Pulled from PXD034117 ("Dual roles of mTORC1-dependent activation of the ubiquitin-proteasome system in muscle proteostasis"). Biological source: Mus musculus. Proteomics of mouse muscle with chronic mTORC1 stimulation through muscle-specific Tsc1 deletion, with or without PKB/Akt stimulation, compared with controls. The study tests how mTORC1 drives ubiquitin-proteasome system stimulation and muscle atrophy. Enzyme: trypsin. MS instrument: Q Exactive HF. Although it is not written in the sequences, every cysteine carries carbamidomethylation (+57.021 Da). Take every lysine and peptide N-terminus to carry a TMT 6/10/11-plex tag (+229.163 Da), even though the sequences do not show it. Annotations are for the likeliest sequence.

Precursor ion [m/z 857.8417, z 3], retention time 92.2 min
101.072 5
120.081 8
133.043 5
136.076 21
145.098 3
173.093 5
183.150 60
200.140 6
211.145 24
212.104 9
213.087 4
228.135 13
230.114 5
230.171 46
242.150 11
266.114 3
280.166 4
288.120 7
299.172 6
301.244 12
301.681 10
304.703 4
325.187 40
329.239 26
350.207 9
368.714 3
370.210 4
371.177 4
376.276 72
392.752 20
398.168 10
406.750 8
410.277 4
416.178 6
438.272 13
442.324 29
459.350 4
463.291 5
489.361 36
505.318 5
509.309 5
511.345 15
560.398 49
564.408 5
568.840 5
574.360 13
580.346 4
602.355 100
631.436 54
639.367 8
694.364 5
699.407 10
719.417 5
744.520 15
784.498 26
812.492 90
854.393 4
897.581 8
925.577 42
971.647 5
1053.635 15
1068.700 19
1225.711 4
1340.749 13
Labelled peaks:
| m/z | ion |
|---|---|
| 101.072 | imm(Q) |
| 133.043 | imm(C(cam)) |
| 136.076 | imm(Y) |
| 145.098 | TA-CO internal |
| 173.093 | TA internal |
| 183.150 | PI-CO internal |
| 200.140 | IN-CO internal |
| 211.145 | PI internal |
| 212.104 | QT-H2O internal |
| 228.135 | IN internal |
| 230.114 | QT internal |
| 230.171 | cleaved tag |
| 242.150 | IQ internal |
| 288.120 | TAD internal |
| 299.172 | NLA internal |
| 301.244 | a1 |
| 325.187 | PIN internal |
| 329.239 | b1 |
| 370.210 | NLAA internal |
| 371.177 | LCP internal |
| 376.276 | y1 |
| 416.178 | QTAD internal |
| 438.272 | PINL internal |
| 442.324 | b2 |
| 489.361 | y2 |
| 509.309 | PINLA internal |
| 560.398 | y3 |
| 574.360 | a3 |
| 580.346 | PINLAA internal |
| 602.355 | b3 |
| 631.436 | y4 |
| 699.407 | b4 |
| 744.520 | y5 |
| 784.498 | a5 |
| 812.492 | b5 |
| 897.581 | a6 |
| 925.577 | b6 |
| 971.647 | y7 |
| 1053.635 | b7 |
| 1068.700 | y8 |
| 1225.711 | b9 |
| 1340.749 | b10 |
Assignment: VLCPIIQTADYPINLAAIK [99%]
Molecular formula: C113[13C]8H201N25[15N]2O31S
Cleavages seen: 16 of 18
Order taken from the database: T8-A9, I13-N14